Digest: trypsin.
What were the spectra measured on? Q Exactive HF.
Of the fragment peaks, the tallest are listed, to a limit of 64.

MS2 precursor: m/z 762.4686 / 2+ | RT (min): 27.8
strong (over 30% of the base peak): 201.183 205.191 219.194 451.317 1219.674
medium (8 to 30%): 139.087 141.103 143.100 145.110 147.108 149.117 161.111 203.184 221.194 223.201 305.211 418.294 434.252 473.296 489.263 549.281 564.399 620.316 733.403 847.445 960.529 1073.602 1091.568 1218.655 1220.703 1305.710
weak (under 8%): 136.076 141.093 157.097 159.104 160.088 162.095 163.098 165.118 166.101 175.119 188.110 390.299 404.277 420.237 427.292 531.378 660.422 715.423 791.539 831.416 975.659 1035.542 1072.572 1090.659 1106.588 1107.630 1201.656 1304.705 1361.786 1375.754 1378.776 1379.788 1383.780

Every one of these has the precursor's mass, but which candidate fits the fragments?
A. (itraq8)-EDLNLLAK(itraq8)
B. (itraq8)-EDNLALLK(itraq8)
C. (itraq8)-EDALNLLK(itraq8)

C - (itraq8)-EDALNLLK(itraq8).

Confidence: very strong, 99%
Peak labels: 451.317 -> y1 | 564.399 -> y2 | 791.539 -> y4 | 975.659 -> y6 | 1090.659 -> y7 | 434.252 -> b1 | 549.281 -> b2 | 620.316 -> b3 | 733.403 -> b4 | 847.445 -> b5 | 960.529 -> b6 | 1073.602 -> b7 | 305.211 -> whole tag